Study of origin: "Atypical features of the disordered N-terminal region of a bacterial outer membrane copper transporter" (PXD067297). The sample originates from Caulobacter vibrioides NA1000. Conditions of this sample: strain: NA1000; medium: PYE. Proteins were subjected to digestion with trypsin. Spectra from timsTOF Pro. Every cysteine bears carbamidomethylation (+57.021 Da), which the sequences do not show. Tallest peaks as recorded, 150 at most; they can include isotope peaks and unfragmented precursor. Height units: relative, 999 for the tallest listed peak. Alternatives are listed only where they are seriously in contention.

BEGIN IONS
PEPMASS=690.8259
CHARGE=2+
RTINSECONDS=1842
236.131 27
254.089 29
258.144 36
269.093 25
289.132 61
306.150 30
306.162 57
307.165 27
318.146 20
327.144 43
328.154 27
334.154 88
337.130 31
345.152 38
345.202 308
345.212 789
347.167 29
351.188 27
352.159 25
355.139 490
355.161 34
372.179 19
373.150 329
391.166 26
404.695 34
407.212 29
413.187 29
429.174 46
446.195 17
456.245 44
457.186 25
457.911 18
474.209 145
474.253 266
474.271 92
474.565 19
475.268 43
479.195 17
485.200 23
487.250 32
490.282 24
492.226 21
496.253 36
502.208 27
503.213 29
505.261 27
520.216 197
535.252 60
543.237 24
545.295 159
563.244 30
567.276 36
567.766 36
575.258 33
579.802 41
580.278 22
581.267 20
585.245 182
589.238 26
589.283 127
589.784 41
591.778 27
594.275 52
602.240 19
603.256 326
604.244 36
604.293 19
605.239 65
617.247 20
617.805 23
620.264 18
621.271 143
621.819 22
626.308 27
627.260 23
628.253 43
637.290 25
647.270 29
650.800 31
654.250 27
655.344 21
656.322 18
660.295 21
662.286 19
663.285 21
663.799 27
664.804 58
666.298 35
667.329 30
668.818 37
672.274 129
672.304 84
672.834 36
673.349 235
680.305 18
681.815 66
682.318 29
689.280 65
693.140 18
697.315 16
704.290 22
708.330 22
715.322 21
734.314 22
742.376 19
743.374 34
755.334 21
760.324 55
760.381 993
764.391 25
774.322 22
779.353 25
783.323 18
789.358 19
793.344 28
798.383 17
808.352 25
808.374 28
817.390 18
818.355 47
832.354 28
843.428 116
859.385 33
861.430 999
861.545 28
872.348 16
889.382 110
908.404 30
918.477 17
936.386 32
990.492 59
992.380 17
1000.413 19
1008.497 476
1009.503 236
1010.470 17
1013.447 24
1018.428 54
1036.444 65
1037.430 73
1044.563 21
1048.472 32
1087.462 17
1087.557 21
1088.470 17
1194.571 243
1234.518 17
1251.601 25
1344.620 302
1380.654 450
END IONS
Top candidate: EGWFTSQAEPTK, probability 99%
Elemental formula: C62H89N15O21
Share of listed intensity explained: 60%
Bonds covered: 10 of 11
From protein: DUF4139 domain-containing protein (CCNA_01090, A0A0H3C8L8)
Position in protein: 298-309
Protein's organism: Caulobacter vibrioides
Observed mass: 1379.637 Da
Order not shown by the fragments: P10-T11
Peak assignments: 345.212 = y3, 474.253 = y4, 545.295 = y5, 673.349 = y6, 760.381 = y7, 861.430 = y8, 1008.497 = y9, 1194.571 = y10, 1251.601 = y11, 626.308 = y11 2+, 373.150 = b3, 520.216 = b4, 621.271 = b5, 1036.444 = b9, 1234.518 = b11, 456.245 = y4-H2O, 655.344 = y6-H2O, 656.322 = y6-NH3, 742.376 = y7-H2O, 372.179 = y7-NH3 2+, 843.428 = y8-H2O, 990.492 = y9-H2O, 589.283 = y10-NH3 2+, 355.139 = b3-H2O, 502.208 = b4-H2O, 603.256 = b5-H2O, 818.355 = b7-H2O, 889.382 = b8-H2O, 1018.428 = b9-H2O, 345.152 = a3, 492.226 = a4, 681.815 = parent-H2O 2+, 306.162 = internal-WF-CO, 334.154 = internal-WF, 307.165 = internal-WF-CO M+1, 589.784 = y10-NH3 2+ M+1, 682.318 = parent-H2O 2+ M+1, 1009.503 = y9 M+1